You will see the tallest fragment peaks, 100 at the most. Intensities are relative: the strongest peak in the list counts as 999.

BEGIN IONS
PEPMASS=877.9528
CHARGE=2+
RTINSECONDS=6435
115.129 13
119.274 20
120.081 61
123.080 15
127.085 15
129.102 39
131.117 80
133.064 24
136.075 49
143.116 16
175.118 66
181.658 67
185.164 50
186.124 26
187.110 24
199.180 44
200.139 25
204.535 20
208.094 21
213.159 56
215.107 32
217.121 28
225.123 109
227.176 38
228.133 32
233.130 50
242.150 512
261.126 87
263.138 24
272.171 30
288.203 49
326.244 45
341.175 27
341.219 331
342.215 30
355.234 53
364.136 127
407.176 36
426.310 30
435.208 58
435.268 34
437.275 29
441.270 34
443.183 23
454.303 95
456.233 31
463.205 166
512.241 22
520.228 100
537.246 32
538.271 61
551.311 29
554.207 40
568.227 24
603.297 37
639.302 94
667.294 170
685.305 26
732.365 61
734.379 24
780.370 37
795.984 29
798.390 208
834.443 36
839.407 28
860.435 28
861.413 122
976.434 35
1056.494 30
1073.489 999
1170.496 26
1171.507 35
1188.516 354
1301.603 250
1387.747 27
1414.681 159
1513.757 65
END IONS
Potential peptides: {"LQVLLDPDEWEELR": "firm"}
Molecular formula: C79H123N19O26 | Theoretical neutral mass: 1753.8887 Da | Explained intensity: 61% | Bonds covered: 10 of 13 | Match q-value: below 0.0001 | From protein: Putative antitoxin VapB13 (vapB13, P9WJ51) | Position in protein: 5-18 | Organism: Mycobacterium tuberculosis
Ions assigned: y1+ 175.118; y2+ 288.203; y5+ 732.365; y6+ 861.413; y7+ 976.434; y8+ 1073.489; y8++ 537.246; y9+ 1188.516; y10+ 1301.603; y11+ 1414.681; y12+ 1513.757; b2+ 242.150; b3+ 341.219; b4+ 454.303; y9-H2O+ 1170.496; b2-NH3+ 225.123; b4-NH3+ 437.275; a4+ 426.310; VL-CO internal 185.164; LL-CO internal 199.180; QV-CO internal 200.139; VL internal 213.159; LL internal 227.176; QV internal 228.133; VLL internal 326.244; VLLD internal 441.270; y9-H2O+ 13C 1171.507

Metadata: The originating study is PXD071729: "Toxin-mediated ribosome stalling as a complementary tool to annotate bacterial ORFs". Sample: Mycobacterium tuberculosis H37Rv. Proteins were proteolysed with trypsin. The instrument used was Orbitrap Eclipse.